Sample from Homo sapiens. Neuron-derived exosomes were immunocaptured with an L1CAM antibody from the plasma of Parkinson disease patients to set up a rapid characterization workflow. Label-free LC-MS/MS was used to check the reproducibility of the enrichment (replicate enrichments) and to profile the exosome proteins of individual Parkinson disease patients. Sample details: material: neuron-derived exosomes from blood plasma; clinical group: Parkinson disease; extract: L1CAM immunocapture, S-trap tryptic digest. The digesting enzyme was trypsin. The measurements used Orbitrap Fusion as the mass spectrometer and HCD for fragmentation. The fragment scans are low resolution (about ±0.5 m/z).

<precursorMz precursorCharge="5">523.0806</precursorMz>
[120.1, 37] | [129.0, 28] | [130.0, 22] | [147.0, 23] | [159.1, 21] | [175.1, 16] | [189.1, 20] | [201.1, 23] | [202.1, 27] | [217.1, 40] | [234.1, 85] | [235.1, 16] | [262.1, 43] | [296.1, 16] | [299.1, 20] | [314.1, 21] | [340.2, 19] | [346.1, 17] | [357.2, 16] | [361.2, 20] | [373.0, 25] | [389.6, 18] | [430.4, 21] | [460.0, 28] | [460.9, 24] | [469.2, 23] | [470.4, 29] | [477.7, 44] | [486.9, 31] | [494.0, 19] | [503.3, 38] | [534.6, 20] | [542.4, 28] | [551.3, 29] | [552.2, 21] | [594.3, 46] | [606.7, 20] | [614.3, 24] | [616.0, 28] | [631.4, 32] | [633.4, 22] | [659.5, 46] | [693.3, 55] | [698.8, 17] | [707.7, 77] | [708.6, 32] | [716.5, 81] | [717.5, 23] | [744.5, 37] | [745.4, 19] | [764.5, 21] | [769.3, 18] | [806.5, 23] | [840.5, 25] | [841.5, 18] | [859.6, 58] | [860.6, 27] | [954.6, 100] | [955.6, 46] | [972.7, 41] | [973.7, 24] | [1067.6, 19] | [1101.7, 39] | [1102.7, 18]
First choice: NFVASHIANILNSEELDIQDLKK (almost certain)
Modified residues: none | Elemental formula: C115H187N31O38 | Monoisotopic mass: 2610.3653 Da | Error: +0.5 ppm | Matched intensity: 50% | Bond coverage: 15 of 22 | Protein: Apolipoprotein B-100 (APOB, P04114) | Species: Homo sapiens | Observed mass: 2610.367 Da
Matched peaks: 120.1 immonium F, 147.0 y1, 234.1 a2, 262.1 b2, 361.2 b3, 373.0 y6²⁺, 430.4 y7²⁺, 486.9 y8²⁺, 503.3 y4, 534.6 b10²⁺, 616.0 y10²⁺, 631.4 y5, 659.5 y11²⁺, 716.5 y12²⁺, 744.5 y6, 745.4 y6 iso1, 840.5 b8, 859.6 y7, 860.6 y7 iso1, 954.6 b9, 955.6 b9 iso1, 972.7 y8, 973.7 y8 iso1, 1067.6 b10, 1101.7 y9, 1102.7 y9 iso1